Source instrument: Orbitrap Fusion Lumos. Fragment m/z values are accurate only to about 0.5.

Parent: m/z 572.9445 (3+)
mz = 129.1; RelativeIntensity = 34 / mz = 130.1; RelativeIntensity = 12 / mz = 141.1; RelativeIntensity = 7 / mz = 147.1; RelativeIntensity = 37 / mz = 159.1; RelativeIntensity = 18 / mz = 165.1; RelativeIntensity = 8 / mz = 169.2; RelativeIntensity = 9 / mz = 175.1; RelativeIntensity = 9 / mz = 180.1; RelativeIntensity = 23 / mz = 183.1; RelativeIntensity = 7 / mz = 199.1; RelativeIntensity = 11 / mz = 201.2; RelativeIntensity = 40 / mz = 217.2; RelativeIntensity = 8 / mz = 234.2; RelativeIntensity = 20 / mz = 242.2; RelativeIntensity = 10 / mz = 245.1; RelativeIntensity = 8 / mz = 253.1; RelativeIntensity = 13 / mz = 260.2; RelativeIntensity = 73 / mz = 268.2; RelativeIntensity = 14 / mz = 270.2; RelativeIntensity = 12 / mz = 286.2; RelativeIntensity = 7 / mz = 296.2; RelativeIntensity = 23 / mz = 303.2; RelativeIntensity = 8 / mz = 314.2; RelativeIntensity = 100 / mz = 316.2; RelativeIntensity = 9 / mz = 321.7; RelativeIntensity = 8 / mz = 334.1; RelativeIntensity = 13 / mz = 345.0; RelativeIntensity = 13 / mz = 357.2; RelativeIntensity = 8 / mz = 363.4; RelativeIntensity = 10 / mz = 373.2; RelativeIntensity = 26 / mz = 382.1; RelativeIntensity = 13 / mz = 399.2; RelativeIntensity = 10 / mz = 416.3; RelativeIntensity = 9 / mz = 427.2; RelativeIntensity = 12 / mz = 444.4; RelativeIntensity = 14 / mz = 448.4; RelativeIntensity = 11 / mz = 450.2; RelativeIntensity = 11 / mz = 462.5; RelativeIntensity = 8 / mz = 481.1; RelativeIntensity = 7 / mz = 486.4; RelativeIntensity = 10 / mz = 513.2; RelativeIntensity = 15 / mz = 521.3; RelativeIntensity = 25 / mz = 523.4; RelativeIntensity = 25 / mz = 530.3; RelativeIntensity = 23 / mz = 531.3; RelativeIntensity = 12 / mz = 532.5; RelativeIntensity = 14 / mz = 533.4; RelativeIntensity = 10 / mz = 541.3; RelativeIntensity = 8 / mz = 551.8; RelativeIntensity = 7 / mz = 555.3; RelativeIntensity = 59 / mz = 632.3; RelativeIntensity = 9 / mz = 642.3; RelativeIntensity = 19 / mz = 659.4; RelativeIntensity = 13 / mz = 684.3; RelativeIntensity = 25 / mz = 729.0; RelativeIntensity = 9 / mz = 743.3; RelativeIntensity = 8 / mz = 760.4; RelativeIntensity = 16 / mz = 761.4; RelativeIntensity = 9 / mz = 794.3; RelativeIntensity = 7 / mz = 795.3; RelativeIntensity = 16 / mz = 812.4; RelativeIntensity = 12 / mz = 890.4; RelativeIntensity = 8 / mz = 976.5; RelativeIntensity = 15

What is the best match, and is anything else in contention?
  IM[Oxidation]HDEVSETENIRK, 99%

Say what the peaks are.
129.1 -> y1-H2O, 147.1 -> y1, 286.2 -> y2-NH3, 303.2 -> y2, 321.7 -> b5²⁺, 416.3 -> y3, 513.2 -> b4, 642.3 -> b5, 659.4 -> y5, 729.0 -> y12²⁺, 760.4 -> y6, 761.4 -> y6 13C, 976.5 -> y8

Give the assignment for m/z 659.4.
The signal at m/z 659.4 corresponds to y5, namely the last 5 residues (ENIRK), charge 1+.

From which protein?
Ras-specific guanine nucleotide-releasing factor 1 (Rasgrf1, P27671), residues 426 to 439.